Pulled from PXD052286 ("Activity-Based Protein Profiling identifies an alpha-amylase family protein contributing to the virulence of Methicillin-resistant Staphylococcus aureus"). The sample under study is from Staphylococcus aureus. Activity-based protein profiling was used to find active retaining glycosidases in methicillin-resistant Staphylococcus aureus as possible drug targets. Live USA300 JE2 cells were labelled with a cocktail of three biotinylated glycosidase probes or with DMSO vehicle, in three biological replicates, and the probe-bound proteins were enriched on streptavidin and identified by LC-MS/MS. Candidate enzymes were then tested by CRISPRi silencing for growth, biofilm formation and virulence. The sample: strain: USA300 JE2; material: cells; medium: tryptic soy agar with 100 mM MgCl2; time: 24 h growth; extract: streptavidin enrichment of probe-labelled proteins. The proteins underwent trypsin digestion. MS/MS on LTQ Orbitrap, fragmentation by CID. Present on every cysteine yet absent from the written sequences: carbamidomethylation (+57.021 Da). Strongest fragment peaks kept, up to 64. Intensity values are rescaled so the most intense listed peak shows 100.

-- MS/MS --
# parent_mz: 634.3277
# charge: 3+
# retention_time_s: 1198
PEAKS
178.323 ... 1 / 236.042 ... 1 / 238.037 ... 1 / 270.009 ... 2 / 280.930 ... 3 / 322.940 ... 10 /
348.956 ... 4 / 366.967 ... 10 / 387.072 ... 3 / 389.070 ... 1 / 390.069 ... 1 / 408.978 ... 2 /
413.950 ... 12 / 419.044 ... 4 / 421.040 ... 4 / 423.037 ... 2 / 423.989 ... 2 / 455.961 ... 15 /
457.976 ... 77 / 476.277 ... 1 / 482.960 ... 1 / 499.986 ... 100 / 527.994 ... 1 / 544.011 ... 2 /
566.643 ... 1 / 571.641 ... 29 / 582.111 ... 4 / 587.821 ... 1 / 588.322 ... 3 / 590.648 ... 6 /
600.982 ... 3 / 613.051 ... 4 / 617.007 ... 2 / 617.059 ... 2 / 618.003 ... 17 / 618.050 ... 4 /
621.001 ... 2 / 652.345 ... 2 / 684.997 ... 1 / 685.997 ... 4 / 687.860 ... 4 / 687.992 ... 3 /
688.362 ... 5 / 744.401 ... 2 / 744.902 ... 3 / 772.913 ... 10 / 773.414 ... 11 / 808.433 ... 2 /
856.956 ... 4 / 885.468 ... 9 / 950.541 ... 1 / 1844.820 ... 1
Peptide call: MGPAGLAESHPHNIQITK, probability 90%
Chemical formula: C82H133N25O25S | Backbone bonds with an ion: 9 of 17 | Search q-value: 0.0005 | Source protein: Inosine-5'-monophosphate dehydrogenase (guaB, P65169) | Measured neutral mass: 1899.961 Da | Stretches of unproven order: S9-H10, P11-K18
Annotated peaks: y8 = 950.541; y10(2+) = 587.821; y11(2+) = 652.345; y12(2+) = 687.860; y13(2+) = 744.401; y14(2+) = 772.913; y15(2+) = 808.433; y16(2+) = 856.956; y16(3+) = 571.641; y17(2+) = 885.468; y17(3+) = 590.648; y12(2+) iso1 = 688.362; y13(2+) iso1 = 744.902; y14(2+) iso1 = 773.414